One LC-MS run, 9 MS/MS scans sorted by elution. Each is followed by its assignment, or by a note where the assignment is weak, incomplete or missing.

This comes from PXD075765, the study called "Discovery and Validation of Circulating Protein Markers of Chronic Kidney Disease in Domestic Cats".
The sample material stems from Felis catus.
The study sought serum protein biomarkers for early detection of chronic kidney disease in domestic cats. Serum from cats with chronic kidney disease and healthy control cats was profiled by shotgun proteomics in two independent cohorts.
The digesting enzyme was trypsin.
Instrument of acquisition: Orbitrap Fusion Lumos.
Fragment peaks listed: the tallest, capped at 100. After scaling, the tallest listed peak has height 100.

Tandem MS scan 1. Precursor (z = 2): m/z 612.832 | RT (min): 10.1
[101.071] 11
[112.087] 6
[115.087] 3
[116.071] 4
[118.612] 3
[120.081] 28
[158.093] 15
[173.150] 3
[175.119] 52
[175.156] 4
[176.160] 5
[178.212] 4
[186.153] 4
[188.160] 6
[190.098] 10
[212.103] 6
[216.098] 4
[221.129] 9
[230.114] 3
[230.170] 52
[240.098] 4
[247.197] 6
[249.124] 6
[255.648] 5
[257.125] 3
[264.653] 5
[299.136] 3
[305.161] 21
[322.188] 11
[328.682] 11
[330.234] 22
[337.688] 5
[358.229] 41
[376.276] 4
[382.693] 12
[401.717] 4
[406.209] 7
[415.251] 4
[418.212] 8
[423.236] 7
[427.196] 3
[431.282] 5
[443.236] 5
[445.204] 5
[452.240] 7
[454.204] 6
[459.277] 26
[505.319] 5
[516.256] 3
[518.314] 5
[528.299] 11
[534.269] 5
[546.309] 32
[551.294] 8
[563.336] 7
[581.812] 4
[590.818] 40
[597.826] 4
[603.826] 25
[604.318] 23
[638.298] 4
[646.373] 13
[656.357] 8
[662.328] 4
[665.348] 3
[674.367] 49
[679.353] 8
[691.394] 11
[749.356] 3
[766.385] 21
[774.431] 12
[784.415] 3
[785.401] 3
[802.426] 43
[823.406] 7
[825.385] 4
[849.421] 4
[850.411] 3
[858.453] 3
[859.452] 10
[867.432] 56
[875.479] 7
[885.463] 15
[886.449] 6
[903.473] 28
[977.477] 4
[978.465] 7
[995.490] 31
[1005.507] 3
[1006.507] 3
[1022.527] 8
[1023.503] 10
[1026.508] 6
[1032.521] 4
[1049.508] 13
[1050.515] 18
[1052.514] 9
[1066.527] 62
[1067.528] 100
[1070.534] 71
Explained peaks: Imm-Q = 101.071 | Imm-R-NH3 = 112.087 | Imm-F = 120.081 | y1-NH3 = 158.093 | y1 = 175.119 | internal QT-H2O = 212.103 | internal SQ = 216.098 | internal TF-CO = 221.129 | internal QT = 230.114 | intact tag = 230.170 | internal TF = 249.124 | internal QQ = 257.125 | y2-NH3 = 305.161 | y2 = 322.188 | a1 = 330.234 | b1 = 358.229 | y3-NH3 = 406.209 | y3 = 423.236 | a2 = 431.282 | internal TSQQ = 445.204 | b2 = 459.277 | a3 = 518.314 | b3-H2O = 528.299 | y4-NH3 = 534.269 | b3 = 546.309 | y4 = 551.294 | parent-H2O²⁺ = 603.826 | parent-NH3²⁺ = 604.318 | a4 = 646.373 | b4-H2O = 656.357 | y5-NH3 = 662.328 | b4 = 674.367 | y5 = 679.353 | y6-NH3 = 749.356 | y6 = 766.385 | a5 = 774.431 | b5-H2O = 784.415 | b5-NH3 = 785.401 | b5 = 802.426 | y7-H2O = 849.421 | y7-NH3 = 850.411 | y7 = 867.432 | a6 = 875.479 | b6-H2O = 885.463 | b6-NH3 = 886.449 | b6 = 903.473
Proposed sequence: (tmt)-QTSQQTFR
Estimated confidence: confident
Alternative assignments: none
Molecular formula: C49[13C]4H86N15[15N]O17 | Calculated monoisotopic mass: 1223.6461 Da | Bonds covered: 7 of 7 | Source protein: Sushi domain-containing protein (CFH, A0ABI7ZF47) | Protein positions: 1156-1163 | Cleavage: one end was not made by the enzyme

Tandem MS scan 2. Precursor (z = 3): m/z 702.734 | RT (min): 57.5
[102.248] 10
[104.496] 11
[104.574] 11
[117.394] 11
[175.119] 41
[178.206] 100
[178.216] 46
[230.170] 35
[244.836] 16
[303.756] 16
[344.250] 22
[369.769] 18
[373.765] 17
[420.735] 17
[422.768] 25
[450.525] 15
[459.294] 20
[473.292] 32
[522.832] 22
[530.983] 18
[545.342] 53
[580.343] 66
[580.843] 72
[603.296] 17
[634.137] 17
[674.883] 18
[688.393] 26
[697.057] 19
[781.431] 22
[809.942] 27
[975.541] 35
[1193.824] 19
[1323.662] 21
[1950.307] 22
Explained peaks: y1 = 175.119 | intact tag = 230.170 | b3²⁺ = 422.768 | b4²⁺ = 473.292 | b5²⁺ = 522.832 | y5 = 545.342 | b6²⁺ = 580.343 | b6²⁺+i = 580.843 | parent-NH3³⁺ = 697.057 | b10²⁺ = 781.431 | b11²⁺ = 809.942
Proposed sequence: (tmt)-K(tmt)Q(deam)QTVDTSVDGVTIR
Estimated confidence: possible
Alternative assignments: (tmt)-K(tmt)QQ(deam)TVDTSVDGVTIR [possible]
These differ only in where the modification sits.
Source protein: Inter-alpha-trypsin inhibitor heavy chain H1 (ITIH1, A0ABI8AD18) | Protein positions: 39-53

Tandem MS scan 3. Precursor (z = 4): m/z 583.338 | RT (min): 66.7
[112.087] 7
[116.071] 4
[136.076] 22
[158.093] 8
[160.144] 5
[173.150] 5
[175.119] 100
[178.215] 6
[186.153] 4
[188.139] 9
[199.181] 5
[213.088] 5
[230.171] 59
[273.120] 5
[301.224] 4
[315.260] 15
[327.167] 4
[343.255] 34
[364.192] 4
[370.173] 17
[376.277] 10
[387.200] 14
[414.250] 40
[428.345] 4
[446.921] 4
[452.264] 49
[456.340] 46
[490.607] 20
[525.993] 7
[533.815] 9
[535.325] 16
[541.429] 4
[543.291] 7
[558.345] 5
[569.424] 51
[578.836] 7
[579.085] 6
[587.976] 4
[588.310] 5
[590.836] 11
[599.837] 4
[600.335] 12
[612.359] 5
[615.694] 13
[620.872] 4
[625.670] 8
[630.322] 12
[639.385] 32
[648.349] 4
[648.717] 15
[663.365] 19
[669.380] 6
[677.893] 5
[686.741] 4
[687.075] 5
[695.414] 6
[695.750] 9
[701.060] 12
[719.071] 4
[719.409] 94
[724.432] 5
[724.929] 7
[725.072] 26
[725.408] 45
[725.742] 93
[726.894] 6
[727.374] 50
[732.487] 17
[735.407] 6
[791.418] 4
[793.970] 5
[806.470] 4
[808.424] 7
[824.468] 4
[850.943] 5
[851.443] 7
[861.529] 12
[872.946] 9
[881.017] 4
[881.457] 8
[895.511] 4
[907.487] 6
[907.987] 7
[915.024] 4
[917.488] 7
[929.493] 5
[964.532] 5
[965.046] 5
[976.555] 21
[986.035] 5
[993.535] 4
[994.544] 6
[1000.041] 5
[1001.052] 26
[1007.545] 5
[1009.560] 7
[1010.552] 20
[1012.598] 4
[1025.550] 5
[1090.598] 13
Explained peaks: Imm-R-NH3 = 112.087 | Imm-Y = 136.076 | y1-NH3 = 158.093 | y1 = 175.119 | internal PD = 213.088 | intact tag = 230.171 | y2-NH3 = 273.120 | a1 = 315.260 | b1 = 343.255 | y7²⁺ = 364.192 | y3-NH3 = 370.173 | y3 = 387.200 | y9³⁺ = 414.250 | a2 = 428.345 | y10³⁺ = 452.264 | b2 = 456.340 | y11³⁺ = 490.607 | b9³⁺ = 535.325 | a3 = 541.429 | y5 = 543.291 | b3 = 569.424 | parent-H2O⁴⁺ = 578.836 | parent-NH3⁴⁺ = 579.085 | y13³⁺ = 587.976 | y13³⁺+i = 588.310 | y9-NH3²⁺ = 612.359 | b12³⁺ = 615.694 | y9²⁺ = 620.872 | y14³⁺ = 625.670 | y6 = 630.322 | b13³⁺ = 648.717 | y15³⁺ = 663.365 | y10-NH3²⁺ = 669.380 | y10²⁺ = 677.893 | b15³⁺ = 719.409 | b8²⁺ = 724.432 | b8²⁺+i = 724.929 | y11-NH3²⁺ = 726.894 | y7 = 727.374 | b4 = 732.487 | y11²⁺ = 735.407 | y12-NH3²⁺ = 791.418 | b9-NH3²⁺ = 793.970 | b5 = 861.529 | y13-NH3²⁺ = 872.946 | y13²⁺ = 881.457 | y14-NH3²⁺ = 929.493 | b6 = 976.555 | y15-NH3²⁺ = 986.035 | y15²⁺ = 994.544 | b7 = 1090.598
Proposed sequence: (tmt)-LLIYEN(deam)NK(tmt)RPSGVPDR
Estimated confidence: probable
Alternative assignments: none
Molecular formula: C98[13C]8H174N26[15N]2O30 | Calculated monoisotopic mass: 2329.3160 Da | Bonds covered: 14 of 15

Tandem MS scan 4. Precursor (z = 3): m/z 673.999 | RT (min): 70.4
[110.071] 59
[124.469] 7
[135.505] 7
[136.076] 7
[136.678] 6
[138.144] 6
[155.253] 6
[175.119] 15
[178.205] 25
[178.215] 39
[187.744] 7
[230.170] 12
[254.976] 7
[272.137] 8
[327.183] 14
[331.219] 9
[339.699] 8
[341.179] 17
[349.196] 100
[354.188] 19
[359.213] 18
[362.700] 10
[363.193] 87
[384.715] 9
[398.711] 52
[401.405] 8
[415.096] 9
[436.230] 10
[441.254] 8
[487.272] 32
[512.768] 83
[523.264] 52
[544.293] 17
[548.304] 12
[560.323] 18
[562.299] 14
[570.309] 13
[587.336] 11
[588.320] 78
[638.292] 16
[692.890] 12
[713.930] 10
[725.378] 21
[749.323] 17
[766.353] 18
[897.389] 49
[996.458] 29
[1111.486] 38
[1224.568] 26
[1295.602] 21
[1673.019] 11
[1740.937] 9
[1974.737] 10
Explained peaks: Imm-H = 110.071 | y1 = 175.119 | intact tag = 230.170 | y2-NH3 = 272.137 | a1 = 331.219 | b4-H2O²⁺ = 354.188 | b1 = 359.213 | b4²⁺ = 363.193 | b5²⁺ = 398.711 | y3 = 436.230 | b2 = 487.272 | b7²⁺ = 512.768 | y4 = 523.264 | a3 = 560.323 | b8²⁺ = 562.299 | b3-H2O = 570.309 | b3 = 588.320 | y5 = 638.292 | b4 = 725.378 | y6-NH3 = 749.323 | y6 = 766.353 | y7 = 897.389 | y8 = 996.458 | y9 = 1111.486 | y10 = 1224.568 | y11 = 1295.602
Proposed sequence: (tmt)-Q(deam)QTHALDVMQDSFNR
Estimated confidence: confident
Alternative assignments: none
Molecular formula: C82[13C]4H135N24[15N]O29S | Calculated monoisotopic mass: 2018.9683 Da | Bonds covered: 13 of 14 | Source protein: Clusterin (CLU, A0ABI7ZKA1) | Protein positions: 178-192

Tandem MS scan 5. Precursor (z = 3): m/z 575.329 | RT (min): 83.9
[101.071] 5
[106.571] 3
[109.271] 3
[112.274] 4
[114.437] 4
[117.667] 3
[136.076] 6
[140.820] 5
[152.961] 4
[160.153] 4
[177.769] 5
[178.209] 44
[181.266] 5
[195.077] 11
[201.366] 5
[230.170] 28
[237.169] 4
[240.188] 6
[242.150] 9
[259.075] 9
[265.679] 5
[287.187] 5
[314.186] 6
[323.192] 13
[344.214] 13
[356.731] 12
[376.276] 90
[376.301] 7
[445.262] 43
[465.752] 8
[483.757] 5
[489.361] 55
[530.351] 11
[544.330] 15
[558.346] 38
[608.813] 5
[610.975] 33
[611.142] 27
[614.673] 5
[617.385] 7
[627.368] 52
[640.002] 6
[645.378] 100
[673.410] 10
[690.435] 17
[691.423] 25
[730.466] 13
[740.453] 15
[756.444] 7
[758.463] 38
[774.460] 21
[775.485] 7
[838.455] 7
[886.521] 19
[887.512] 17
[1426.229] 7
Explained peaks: Imm-Q = 101.071 | intact tag = 230.170 | internal LQ = 242.150 | b1 = 344.214 | y1 = 376.276 | b2 = 445.262 | y6²⁺ = 483.757 | y2 = 489.361 | a3 = 530.351 | b3 = 558.346 | a4 = 617.385 | b4-H2O = 627.368 | b4 = 645.378 | y4-H2O = 673.410 | y4 = 691.423 | a5 = 730.466 | b5-H2O = 740.453 | b5 = 758.463 | y5-CH4SO = 774.460 | y5 = 838.455 | b6 = 886.521
Proposed sequence: (tmt)-NTLSLQM(ox)N(deam)SLK(tmt)
Estimated confidence: probable
Alternative assignments: none
Molecular formula: C68[13C]8H132N16[15N]2O24S | Calculated monoisotopic mass: 1722.9592 Da | Bonds covered: 9 of 10 | Source protein: IgH variable region (A0A291NGT3) | Protein positions: 96-106

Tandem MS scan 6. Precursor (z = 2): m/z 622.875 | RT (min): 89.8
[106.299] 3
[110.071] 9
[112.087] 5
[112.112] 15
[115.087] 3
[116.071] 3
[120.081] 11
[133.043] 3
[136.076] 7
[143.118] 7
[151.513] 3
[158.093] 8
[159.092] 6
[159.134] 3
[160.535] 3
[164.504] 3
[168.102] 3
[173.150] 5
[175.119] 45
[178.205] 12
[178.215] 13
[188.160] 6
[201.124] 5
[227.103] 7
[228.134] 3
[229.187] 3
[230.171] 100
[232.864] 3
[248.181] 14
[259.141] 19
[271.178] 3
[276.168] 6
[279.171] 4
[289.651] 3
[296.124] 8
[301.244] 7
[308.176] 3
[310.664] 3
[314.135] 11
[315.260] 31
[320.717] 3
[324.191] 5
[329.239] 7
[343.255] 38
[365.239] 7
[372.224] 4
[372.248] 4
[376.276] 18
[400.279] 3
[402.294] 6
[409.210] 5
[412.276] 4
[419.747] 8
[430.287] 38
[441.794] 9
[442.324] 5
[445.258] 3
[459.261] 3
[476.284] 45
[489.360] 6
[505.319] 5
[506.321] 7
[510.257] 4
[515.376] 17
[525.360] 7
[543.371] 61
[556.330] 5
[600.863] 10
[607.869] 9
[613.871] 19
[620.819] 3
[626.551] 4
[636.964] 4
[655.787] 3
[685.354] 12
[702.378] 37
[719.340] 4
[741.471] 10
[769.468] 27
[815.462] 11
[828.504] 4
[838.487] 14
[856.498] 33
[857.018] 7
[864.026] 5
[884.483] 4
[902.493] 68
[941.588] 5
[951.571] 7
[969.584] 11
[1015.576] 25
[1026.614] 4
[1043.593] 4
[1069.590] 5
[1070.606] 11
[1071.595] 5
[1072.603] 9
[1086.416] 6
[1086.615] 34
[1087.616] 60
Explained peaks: Imm-R-NH3 = 112.087 | y1-NH3 = 158.093 | y1 = 175.119 | internal SL = 201.124 | internal PQ(deam) = 227.103 | intact tag = 230.171 | y2-NH3 = 259.141 | y2 = 276.168 | internal PQ(deam)S-H2O = 296.124 | internal PQ(deam)S = 314.135 | a1 = 315.260 | b1 = 343.255 | y3-NH3 = 372.224 | a2 = 402.294 | b2-H2O = 412.276 | b2 = 430.287 | y4-NH3 = 459.261 | y4 = 476.284 | a3 = 515.376 | b3-H2O = 525.360 | b3 = 543.371 | parent-H2O²⁺ = 613.871 | y6-NH3 = 685.354 | y6 = 702.378 | a5 = 741.471 | b5 = 769.468 | y7 = 815.462 | a6 = 828.504 | b6-H2O = 838.487 | b6 = 856.498 | y8-H2O = 884.483 | y8 = 902.493 | a7 = 941.588 | b7-H2O = 951.571 | b7 = 969.584
Proposed sequence: (tmt)-ISLPQ(deam)SLTR
Estimated confidence: confident
Alternative assignments: none
Molecular formula: C52[13C]4H98N13[15N]O17 | Calculated monoisotopic mass: 1243.7339 Da | Bonds covered: 7 of 8 | Source protein: Complement C3 (C3, A0ABI8ASK7) | Protein positions: 282-290

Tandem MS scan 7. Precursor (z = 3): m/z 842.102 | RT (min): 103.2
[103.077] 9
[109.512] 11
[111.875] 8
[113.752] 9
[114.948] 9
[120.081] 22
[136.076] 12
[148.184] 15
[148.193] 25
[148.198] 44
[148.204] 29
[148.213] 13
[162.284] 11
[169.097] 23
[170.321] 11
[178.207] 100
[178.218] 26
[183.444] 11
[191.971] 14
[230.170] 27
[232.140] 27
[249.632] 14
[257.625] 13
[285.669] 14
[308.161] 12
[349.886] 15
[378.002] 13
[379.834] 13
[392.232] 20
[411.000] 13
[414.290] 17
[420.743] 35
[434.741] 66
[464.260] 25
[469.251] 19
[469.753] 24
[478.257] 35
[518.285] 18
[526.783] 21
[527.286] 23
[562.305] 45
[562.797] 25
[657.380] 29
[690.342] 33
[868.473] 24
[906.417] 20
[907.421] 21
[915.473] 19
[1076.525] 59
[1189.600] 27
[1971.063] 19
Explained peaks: Imm-F = 120.081 | intact tag = 230.170 | y2 = 232.140 | b2 = 414.290 | b4 = 657.380 | y6 = 690.342 | b7-CH4SO = 868.473 | y8 = 906.417 | y8+i = 907.421 | y10 = 1076.525 | y11 = 1189.600
Proposed sequence: (tmt)-AIQDM(ox)AGSPAFLGITDEVTEGR picked at isotope +1
Estimated confidence: likely
Alternative assignments: none

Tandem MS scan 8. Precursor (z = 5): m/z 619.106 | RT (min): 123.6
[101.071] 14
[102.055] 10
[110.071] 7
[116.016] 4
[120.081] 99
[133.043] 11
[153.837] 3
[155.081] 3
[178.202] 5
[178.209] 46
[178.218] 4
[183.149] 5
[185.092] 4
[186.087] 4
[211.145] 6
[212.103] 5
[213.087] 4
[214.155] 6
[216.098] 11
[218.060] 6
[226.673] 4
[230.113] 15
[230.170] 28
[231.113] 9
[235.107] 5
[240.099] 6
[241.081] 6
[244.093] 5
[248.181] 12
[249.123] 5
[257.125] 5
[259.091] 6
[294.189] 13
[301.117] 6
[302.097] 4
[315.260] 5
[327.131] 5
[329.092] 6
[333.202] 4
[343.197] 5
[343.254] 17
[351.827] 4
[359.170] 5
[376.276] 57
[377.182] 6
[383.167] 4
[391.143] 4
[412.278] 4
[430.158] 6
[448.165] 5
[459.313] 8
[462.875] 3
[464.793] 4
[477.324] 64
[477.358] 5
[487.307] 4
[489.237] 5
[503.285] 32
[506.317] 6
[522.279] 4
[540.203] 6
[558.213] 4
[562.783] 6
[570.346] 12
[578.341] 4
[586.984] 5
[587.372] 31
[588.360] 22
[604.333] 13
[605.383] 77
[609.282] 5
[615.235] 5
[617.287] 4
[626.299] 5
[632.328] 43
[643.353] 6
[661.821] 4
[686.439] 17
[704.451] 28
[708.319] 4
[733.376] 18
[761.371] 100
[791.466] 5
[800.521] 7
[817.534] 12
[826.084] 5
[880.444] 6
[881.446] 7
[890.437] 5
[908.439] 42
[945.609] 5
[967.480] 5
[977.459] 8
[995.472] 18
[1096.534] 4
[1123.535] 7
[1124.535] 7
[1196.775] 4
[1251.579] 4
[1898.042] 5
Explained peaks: Imm-Q = 101.071 | Imm-E = 102.055 | Imm-F = 120.081 | Imm-C(cam) = 133.043 | internal QG = 186.087 | internal TQ-H2O = 212.103 | internal SQ = 216.098 | internal GC(cam) = 218.060 | internal TQ = 230.113 | intact tag = 230.170 | internal FT-H2O = 231.113 | internal FS = 235.107 | internal EE-H2O = 241.081 | internal DQ = 244.093 | internal FT = 249.123 | internal QQ = 257.125 | internal EE = 259.091 | y3-H2O²⁺ = 294.189 | internal DQG = 301.117 | internal ADD = 302.097 | a1 = 315.260 | internal TQL = 343.197 | b1 = 343.254 | internal FTQ-H2O = 359.170 | y1 = 376.276 | internal FTQ = 377.182 | internal QADD = 430.158 | y2-H2O = 459.313 | y2 = 477.324 | b2 = 503.285 | y3-H2O = 587.372 | y3-NH3 = 588.360 | a3 = 604.333 | y3 = 605.383 | b3 = 632.328 | y4-H2O = 686.439 | y4 = 704.451 | a4 = 733.376 | b4 = 761.371 | y5 = 817.534 | a5 = 880.444 | a5+i = 881.446 | b5-H2O = 890.437 | b5 = 908.439 | a6 = 967.480 | b6-H2O = 977.459 | b6 = 995.472 | b7 = 1123.535 | b7+i = 1124.535 | b8 = 1251.579
Proposed sequence: (tmt)-IC(cam)EEFSQQADDQGC(cam)FTQLVQTK(tmt) picked at isotope +1
Estimated confidence: confident
Alternative assignments: none
Molecular formula: C126[13C]8H210N32[15N]2O45S2 | Calculated monoisotopic mass: 3089.4840 Da | Bonds covered: 13 of 21 | Source protein: Pregnancy zone protein-like (PZP, A0ABI7YCX2) | Protein positions: 284-305

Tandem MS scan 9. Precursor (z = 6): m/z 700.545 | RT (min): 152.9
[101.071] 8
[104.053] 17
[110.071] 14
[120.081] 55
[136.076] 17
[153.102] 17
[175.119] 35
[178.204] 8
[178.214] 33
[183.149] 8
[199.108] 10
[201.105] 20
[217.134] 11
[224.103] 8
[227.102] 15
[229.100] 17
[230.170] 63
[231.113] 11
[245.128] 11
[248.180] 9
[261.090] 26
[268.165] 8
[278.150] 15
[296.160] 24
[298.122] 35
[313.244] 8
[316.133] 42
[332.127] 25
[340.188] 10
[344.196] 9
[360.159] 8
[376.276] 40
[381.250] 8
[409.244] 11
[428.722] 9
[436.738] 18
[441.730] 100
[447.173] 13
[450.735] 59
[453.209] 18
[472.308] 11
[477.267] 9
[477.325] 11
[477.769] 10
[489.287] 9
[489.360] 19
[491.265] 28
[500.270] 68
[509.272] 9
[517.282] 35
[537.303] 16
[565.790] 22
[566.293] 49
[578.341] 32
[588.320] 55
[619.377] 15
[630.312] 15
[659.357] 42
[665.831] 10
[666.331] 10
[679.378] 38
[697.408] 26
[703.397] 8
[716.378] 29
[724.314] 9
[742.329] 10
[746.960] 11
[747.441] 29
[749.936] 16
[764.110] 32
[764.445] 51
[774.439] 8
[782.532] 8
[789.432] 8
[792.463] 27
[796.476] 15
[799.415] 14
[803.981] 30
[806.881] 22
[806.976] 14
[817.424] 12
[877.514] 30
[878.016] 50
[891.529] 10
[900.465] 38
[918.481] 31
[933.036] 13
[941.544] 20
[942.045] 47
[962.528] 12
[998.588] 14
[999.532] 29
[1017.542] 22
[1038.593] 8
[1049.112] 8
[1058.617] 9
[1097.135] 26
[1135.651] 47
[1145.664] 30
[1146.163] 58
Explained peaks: Imm-Q = 101.071 | Imm-M = 104.053 | Imm-F = 120.081 | Imm-Y = 136.076 | y1 = 175.119 | intact tag = 230.170 | internal PPT-H2O = 278.150 | internal PPT = 296.160 | internal PMS-H2O = 298.122 | internal PMS = 316.133 | internal MEA = 332.127 | internal PFV = 344.196 | internal VME = 360.159 | internal PPTI = 409.244 | internal PMSM = 447.173 | y3 = 453.209 | a3 = 489.287 | b3 = 517.282 | internal PPTIQ = 537.303 | y4 = 566.293 | b4 = 588.320 | internal FNK(tmt) = 619.377 | b5 = 659.357 | y5 = 679.378 | b6 = 716.378 | y10²⁺ = 746.960 | y17³⁺ = 764.110 | y17³⁺+i = 764.445 | a7 = 789.432 | y6 = 792.463 | b7-H2O = 799.415 | y11²⁺ = 803.981 | b7 = 817.424 | y12²⁺ = 877.514 | y12²⁺+i = 878.016 | y7 = 891.529 | b8-H2O = 900.465 | b8 = 918.481 | y13-NH3²⁺ = 933.036 | y13²⁺ = 941.544 | y13²⁺+i = 942.045 | b9-H2O = 999.532 | b9 = 1017.542 | y8 = 1038.593 | y16²⁺ = 1097.135 | y9 = 1135.651 | y17²⁺ = 1145.664 | y17²⁺+i = 1146.163
Proposed sequence: (tmt)-GTEAAGTTVMEAIPMSMPPTIQFNK(tmt)PFVIILYDR picked at isotope +1
Estimated confidence: confident
Alternative assignments: none
Molecular formula: C185[13C]8H308N42[15N]2O53S3 | Calculated monoisotopic mass: 4196.2130 Da | Bonds covered: 21 of 33 | Source protein: Serpin domain-containing protein (SERPINA4, A0ABI7Y024) | Protein positions: 435-468